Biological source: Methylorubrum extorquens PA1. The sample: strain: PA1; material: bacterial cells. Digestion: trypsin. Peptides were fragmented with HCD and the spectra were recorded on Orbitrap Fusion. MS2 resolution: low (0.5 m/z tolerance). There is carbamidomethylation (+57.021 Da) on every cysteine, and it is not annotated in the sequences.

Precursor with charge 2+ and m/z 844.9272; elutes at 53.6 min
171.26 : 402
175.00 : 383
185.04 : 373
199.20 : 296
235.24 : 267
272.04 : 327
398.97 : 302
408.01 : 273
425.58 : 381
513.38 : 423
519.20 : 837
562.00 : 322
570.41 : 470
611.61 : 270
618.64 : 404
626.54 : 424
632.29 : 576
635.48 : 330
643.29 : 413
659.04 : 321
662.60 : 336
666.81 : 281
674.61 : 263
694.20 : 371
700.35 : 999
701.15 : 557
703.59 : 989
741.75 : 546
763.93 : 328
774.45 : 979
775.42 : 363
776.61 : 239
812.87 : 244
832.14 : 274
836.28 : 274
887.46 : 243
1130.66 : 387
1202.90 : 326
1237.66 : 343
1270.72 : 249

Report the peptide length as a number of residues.
Number of residues: 16.

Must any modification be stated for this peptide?
No modification to report.

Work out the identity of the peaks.
y1 175.00; b3-H2O 272.04; y4 519.20; y5 632.29; y13(2+) 700.35; y6 703.59; y7 774.45; y7 M+1 775.42; y8 887.46; y10 1130.66

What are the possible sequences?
{"STTPTAENLAALSQER": "99%"}

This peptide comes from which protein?
HEAT repeat domain-containing protein (KEC54_01305, A0AAX3WHN7), residues 28 to 43; number of other genes with the same peptide: 2.

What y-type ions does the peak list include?
y1, y4, y5, y6, y7, y8, y10 and y13.